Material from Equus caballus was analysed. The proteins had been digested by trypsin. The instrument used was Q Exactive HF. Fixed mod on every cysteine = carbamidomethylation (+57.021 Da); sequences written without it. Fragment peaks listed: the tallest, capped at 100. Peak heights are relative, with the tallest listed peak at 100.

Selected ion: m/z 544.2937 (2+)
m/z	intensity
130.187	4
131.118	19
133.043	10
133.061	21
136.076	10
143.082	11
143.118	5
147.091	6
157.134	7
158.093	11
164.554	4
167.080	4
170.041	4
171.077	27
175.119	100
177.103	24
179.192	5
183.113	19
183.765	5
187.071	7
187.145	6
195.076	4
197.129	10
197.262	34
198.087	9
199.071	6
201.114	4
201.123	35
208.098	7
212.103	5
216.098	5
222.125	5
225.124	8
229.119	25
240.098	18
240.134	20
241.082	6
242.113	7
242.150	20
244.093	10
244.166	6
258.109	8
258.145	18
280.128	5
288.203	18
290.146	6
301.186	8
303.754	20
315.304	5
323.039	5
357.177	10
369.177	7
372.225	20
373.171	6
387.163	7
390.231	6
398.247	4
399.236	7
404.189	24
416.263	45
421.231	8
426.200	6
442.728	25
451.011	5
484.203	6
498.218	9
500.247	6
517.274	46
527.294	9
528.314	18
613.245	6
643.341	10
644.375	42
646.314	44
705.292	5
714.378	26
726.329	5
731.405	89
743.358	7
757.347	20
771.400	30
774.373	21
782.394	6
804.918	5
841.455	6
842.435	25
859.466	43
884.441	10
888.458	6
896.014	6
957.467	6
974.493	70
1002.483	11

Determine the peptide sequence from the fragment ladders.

Charge 2+ and m/z 544.2937 put the neutral mass of the precursor at 1086.573 Da.

y ladder from the C-terminus, baseline water + proton = 19.018:
y1 175.119: +156.101 = R
y2 288.203: +113.084 = L/I
y3 416.263: +128.060 = Q
y5 644.375: +228.112 = possibly D + L/I, or E + V, or M + P (order not shown)
y6 731.405: +87.030 = S
y7 859.466: +128.061 = Q
y8 974.493: +115.027 = D
Remaining mass between the last y ion and MH+: 113.09 = L/I

b series | from N-terminus | start H+ (1.007):
b2 229.119: +228.112 = possibly D + L/I, or E + V, or M + P (order not shown)
b3 357.177: +128.058 = Q

Partial sequence: LDQS<228.112>QLR. Mass does not tell L from I, so L stands for either.

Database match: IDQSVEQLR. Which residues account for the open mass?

228.112 Da is VE, whose residues add up to 228.111.
Its calculated mass is 1086.567 Da, and the precursor gives 1086.573.

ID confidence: 0.99
What each peak is: 175.119 [y1] | 288.203 [y2] | 416.263 [y3] | 644.375 [y5] | 731.405 [y6] | 859.466 [y7] | 974.493 [y8] | 229.119 [b2] | 357.177 [b3] | 158.093 [y1-NH3] | 399.236 [y3-NH3] | 527.294 [y4-H2O] | 714.378 [y6-NH3] | 841.455 [y7-H2O] | 842.435 [y7-NH3] | 421.231 [y7-H2O²⁺] | 957.467 [y8-NH3] | 426.200 [b4-H2O] | 201.123 [a2] | 198.087 [internal-QS-H2O] | 216.098 [internal-QS] | 240.098 [internal-EQ-H2O] | 244.093 [internal-DQ] | 258.109 [internal-EQ]
Another precursor seems to contribute: LQEKEDLQELNDR, 3+, precursor 543.94. Ions: 242.150 [b2] | 290.146 [y2] | 404.189 [y3] | 517.274 [y4] | 646.314 [y5] | 743.358 [b6] | 774.373 [y6] | 1002.483 [y8]